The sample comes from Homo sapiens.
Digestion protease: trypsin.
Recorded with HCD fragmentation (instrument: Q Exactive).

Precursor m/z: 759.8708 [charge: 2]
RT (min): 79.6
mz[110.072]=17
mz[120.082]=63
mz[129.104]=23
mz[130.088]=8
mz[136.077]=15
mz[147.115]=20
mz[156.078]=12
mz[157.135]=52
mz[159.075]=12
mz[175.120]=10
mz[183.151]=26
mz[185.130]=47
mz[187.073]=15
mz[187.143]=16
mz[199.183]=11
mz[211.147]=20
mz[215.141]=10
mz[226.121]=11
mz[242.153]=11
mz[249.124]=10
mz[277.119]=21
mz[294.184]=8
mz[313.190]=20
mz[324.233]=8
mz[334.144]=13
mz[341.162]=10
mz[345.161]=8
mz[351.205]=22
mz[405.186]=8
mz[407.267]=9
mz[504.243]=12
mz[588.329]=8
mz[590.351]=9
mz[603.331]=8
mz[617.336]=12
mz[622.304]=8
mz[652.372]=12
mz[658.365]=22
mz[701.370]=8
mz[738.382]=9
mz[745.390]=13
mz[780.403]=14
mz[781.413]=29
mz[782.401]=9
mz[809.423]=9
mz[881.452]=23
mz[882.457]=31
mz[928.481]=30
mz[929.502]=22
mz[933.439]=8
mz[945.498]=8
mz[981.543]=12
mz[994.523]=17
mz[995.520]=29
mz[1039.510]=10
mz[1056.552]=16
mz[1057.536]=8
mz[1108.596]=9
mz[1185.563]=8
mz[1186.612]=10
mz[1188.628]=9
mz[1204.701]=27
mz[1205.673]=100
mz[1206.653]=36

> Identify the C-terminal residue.
Lysine, symbol K.

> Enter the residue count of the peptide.
Length: 13 residues.

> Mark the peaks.
147.115 (y1), 294.184 (y2), 351.205 (y3), 652.372 (y6), 781.413 (y7), 928.481 (y8), 1056.552 (y9), 187.073 (b2), 334.144 (b3), 129.104 (y1-H2O), 130.088 (y1-NH3), 1039.510 (y9-NH3), 159.075 (a2), 120.082 (imm F)

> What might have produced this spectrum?
GEFEQFESTIGFK
Assignment confidence: 99%
Competing matches: nothing close

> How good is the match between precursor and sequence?
The computed m/z is 759.8592; the error is therefore +15.3 ppm.

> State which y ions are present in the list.
y1, y2, y3, y6, y7, y8 and y9.